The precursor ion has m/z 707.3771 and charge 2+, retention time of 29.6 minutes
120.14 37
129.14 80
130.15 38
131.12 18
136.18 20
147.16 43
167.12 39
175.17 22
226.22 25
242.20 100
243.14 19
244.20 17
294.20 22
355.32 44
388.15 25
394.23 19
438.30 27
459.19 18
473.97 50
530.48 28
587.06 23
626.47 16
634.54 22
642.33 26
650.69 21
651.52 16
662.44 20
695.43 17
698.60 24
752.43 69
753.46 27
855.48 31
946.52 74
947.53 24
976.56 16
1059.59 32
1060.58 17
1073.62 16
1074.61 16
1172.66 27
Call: IQILH[Carbamidomethyl]GGAESGFK - moderate
Precursor neutral mass: 1412.740 Da
Annotated peaks: 242.20 b(2); 129.14 y(1)-H2O; 946.52 y(9); 752.43 y(8); 473.97 y(9)^2; 355.32 b(3); 147.16 y(1); 120.14 Imm-F; 1059.59 y(10); 530.48 y(10)^2; 753.46 y(8) M+1; 438.30 y(4); 1172.66 y(11); 947.53 y(9) M+1; 698.60 precursor-H2O^2; 587.06 y(11)^2; 634.54 a(5) or b(12)^2; 294.20 y(2); 662.44 b(5); 1060.58 y(10) M+1; 695.43 y(7); 976.56 b(9)

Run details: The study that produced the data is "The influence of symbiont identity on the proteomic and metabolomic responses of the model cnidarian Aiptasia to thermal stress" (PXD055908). Taxon: Exaiptasia diaphana. The peptides result from digestion with trypsin. These are HCD spectra acquired on Orbitrap Fusion Lumos. Low-resolution MS/MS; allow 0.5 m/z on fragment masses.